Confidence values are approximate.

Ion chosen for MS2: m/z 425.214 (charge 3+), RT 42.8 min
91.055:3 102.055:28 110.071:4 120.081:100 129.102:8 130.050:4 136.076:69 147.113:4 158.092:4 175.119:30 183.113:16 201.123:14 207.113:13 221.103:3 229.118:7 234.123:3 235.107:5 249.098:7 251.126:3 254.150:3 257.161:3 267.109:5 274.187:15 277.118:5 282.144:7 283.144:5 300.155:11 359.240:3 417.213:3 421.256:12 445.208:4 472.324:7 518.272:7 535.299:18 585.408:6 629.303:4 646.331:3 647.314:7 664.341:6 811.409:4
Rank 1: EVAYFENFVR
Conf.: 99%
Not ruled out: n/a
Matched intensity: 80%
Bond coverage: 8 of 9
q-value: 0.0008
Source protein: Glucose-6-phosphate isomerase (pgi, A3DBX9)
Taxon: Acetivibrio thermocellus
Measured neutral mass: 1272.620 Da
Order not fixed by the main ion series: E1-V2
Interpreted peaks: y1 at 175.119, y2 at 274.187, y3 at 421.256, y4 at 535.299, y5 at 664.341, y6 at 811.409, b2 at 229.118, b3 at 300.155, y1-NH3 at 158.092, y2-NH3 at 257.161, y4-NH3 at 518.272, y5-H2O at 646.331, y5-NH3 at 647.314, b3-H2O at 282.144, b4-H2O at 445.208, a1 at 102.055, a2 at 201.123, internal AY-CO at 207.113, internal AY at 235.107, internal FE at 277.118, F immonium at 120.081, Y immonium at 136.076

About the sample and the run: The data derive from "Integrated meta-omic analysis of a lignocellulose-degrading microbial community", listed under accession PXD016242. Recorded for this sample: organism: SEM1b microbial consortium (Ruminiclostridium thermocellum, Coprothermobacter proteolyticus, Methanothermobacter thermautotrophicus and others); material: cells from culture; medium: spruce cellulose medium; time: 23 h. Proteins were digested with trypsin. Instrument used: Q Exactive. Fragmentation used: HCD.